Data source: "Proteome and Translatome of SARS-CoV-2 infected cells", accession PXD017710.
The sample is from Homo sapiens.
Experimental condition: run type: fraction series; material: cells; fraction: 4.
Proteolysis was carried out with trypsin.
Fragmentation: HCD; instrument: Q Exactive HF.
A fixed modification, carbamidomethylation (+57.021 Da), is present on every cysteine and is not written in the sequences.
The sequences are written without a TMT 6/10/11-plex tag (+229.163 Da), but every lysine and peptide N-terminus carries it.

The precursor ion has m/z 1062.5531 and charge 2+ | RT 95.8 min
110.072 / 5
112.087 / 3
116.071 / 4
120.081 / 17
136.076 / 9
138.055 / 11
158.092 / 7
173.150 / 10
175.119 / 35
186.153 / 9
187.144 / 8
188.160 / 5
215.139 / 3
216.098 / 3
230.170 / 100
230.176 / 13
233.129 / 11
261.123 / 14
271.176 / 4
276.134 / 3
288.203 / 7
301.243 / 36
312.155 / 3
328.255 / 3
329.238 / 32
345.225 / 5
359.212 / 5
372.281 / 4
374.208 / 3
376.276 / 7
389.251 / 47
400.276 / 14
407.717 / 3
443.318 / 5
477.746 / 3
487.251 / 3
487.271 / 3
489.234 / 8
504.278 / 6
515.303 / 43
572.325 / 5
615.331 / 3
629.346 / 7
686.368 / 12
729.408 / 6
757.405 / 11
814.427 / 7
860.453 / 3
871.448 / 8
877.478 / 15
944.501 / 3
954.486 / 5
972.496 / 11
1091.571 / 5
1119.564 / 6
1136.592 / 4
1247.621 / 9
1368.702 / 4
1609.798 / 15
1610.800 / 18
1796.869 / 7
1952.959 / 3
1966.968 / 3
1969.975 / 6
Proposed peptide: VADGGGAGGTFQPYLDTLR
How sure: confident, 99%
Other contenders: none found
Mass error: +3.1 ppm; Bonds covered: 16 of 18; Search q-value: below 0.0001; From protein: Signal recognition particle receptor subunit beta (SRPRB, Q9Y5M8); Residues: 9-27; Protein's organism: Homo sapiens
Explained peaks:
| m/z | ion |
|---|---|
| 112.087 | immonium R-17 |
| 120.081 | immonium F |
| 136.076 | immonium Y |
| 158.092 | y_1-17 |
| 175.119 | y_1 |
| 187.144 | internal-TL-28 |
| 215.139 | internal-TL |
| 216.098 | internal-GGT |
| 230.170 | cleaved tag |
| 233.129 | internal-PY-28 |
| 261.123 | internal-PY |
| 271.176 | y_2-17 |
| 276.134 | internal-FQ |
| 288.203 | y_2 |
| 301.243 | a_1 |
| 329.238 | b_1 |
| 372.281 | a_2 |
| 374.208 | internal-PYL |
| 389.251 | y_3 |
| 400.276 | b_2 |
| 487.251 | y_4-17 |
| 489.234 | internal-PYLD |
| 504.278 | y_4 |
| 515.303 | b_3 |
| 572.325 | b_4 |
| 629.346 | b_5 |
| 686.368 | b_6 |
| 729.408 | a_7 |
| 757.405 | b_7 |
| 814.427 | b_8 |
| 860.453 | y_7-17 |
| 871.448 | b_9 |
| 877.478 | y_7 |
| 944.501 | a_10 |
| 954.486 | b_10-18 |
| 972.496 | b_10 |
| 1091.571 | a_11 |
| 1119.564 | b_11 |
| 1247.621 | b_12 |
| 1609.798 | y_16 |
| 1610.800 | y_16+i |